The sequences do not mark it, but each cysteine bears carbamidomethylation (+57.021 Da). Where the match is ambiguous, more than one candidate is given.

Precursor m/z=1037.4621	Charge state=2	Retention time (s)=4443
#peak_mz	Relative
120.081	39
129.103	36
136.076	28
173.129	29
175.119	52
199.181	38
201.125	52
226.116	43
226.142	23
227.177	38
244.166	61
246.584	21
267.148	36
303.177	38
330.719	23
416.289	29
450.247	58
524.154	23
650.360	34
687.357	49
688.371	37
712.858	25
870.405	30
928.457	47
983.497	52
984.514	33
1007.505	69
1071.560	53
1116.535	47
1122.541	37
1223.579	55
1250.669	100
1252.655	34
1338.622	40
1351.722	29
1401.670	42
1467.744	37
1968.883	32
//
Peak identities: 175.12 is y1, 303.18 is y2, 450.25 is y3, 650.36 is y5, 1007.51 is y9, 1122.54 is y10, 1223.58 is y11, 1338.62 is y12, 201.13 is b2, 173.13 is a2, 120.08 is imm. F
Top candidate: TVLCDM[Oxidation]DTDGGGWTVFQR
Posterior probability: 99%
Modified residues: oxidation on M6
Calculated monoisotopic mass: 2072.8932 Da
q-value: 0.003
Observed mass: 2072.910 Da

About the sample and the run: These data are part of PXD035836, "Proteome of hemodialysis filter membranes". The sample was obtained from Homo sapiens. Experimental condition: material: hemodialysis membrane eluate; clinical group: end stage renal disease; treatment: hemodialysis; extract: chaotropic buffer elution; time: day 5; method: Orbitrap Exploris 480 with FAIMS. Digestion protease: trypsin. Frag. method: HCD.